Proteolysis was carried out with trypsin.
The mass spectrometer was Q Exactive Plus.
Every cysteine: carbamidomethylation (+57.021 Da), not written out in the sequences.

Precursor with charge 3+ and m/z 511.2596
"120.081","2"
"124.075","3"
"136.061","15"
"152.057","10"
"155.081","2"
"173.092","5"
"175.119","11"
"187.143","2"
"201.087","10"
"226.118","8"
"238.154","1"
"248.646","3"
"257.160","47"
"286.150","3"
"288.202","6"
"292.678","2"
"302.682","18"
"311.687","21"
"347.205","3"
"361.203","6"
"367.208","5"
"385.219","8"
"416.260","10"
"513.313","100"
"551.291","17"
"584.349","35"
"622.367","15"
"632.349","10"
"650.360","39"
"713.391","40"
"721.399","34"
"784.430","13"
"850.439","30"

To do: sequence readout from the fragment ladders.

Precursor m/z 511.2596, charge 3+, neutral mass 1530.757 Da.

y ladder from the C-terminus, baseline water + proton = 19.018:
y1 175.119: +156.101 = R
y2 288.202: +113.083 = L/I
y3 416.260: +128.058 = Q
y4 513.313: +97.053 = P
y5 584.349: +71.036 = A
y6 713.391: +129.042 = E
y7 784.430: +71.039 = A
Beyond the last y ion, up to the whole peptide (MH+): 747.33 = unidentified residues

From a start of one proton (1.007), the b ions read from the N-terminal end:
b2 286.150: +285.143 = a gap, perhaps E + R, or V + W
b3 385.219: +99.069 = V

The complement of y 784.430 lies 363.12 from b 385.219: unidentified residues

So far the sequence reads [gap 285.143]V[gap 363.12]AEAPQLR, with masses in place of the unread parts. Each L may be isoleucine.

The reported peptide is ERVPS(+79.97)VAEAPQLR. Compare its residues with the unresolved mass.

285.143 = ER (calculated 285.144)
363.12 = PS(+79.97)V (calculated 363.120)
The whole peptide comes to 1530.756 Da, against 1530.757 measured.

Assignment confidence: confident
Peak annotations: y1 at 175.119 | y2 at 288.202 | y3 at 416.260 | y4 at 513.313 | y4++ at 257.160 | y5 at 584.349 | y5++ at 292.678 | y6 at 713.391 | y7 at 784.430 | b2 at 286.150 | b3 at 385.219 | y4-NH3++ at 248.646 | b3-H2O at 367.208 | b5-H3PO4 at 551.291 | b6-H3PO4 at 650.360 | b7-H3PO4 at 721.399 | b7-H3PO4++ at 361.203 | b8-H3PO4 at 850.439 | int. AE-CO at 173.092 | int. AE at 201.087 | int. PQ at 226.118